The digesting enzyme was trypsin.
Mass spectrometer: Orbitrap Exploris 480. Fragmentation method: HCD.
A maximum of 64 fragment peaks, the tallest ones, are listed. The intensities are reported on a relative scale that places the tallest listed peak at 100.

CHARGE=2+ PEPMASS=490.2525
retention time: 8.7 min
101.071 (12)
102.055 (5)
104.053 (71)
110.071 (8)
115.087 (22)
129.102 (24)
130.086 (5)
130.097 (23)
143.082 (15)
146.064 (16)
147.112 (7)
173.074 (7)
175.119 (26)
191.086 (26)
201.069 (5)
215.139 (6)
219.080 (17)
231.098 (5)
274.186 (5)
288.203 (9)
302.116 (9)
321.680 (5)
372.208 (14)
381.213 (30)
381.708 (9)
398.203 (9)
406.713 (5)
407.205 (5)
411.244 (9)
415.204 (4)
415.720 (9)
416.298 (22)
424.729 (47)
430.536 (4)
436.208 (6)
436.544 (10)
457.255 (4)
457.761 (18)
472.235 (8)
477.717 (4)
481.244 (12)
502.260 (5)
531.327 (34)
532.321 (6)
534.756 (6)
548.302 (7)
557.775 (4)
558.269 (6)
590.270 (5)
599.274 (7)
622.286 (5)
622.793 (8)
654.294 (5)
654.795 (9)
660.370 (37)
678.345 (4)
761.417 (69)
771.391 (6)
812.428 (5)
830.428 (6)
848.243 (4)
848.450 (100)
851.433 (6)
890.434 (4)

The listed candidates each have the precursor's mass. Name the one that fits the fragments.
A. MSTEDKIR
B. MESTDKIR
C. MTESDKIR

Final answer: A, MSTEDKIR. Tally of matched b and y ions: 10 for A, 6 for B and 6 for C.

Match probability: 90%
Ions assigned: immonium E = 102.055 | immonium M = 104.053 | y1 = 175.119 | a2 = 191.086 | b2-H2O = 201.069 | b2 = 219.080 | int(TE) = 231.098 | y2 = 288.203 | b3-H2O = 302.116 | y5-H2O++ = 321.680 | y6-H2O++ = 372.208 | y6++ = 381.213 | y7-H2O++ = 415.720 | y3 = 416.298 | y7++ = 424.729 | p-H2O++ = 481.244 | y4 = 531.327 | y5 = 660.370 | y6 = 761.417 | y7 = 848.450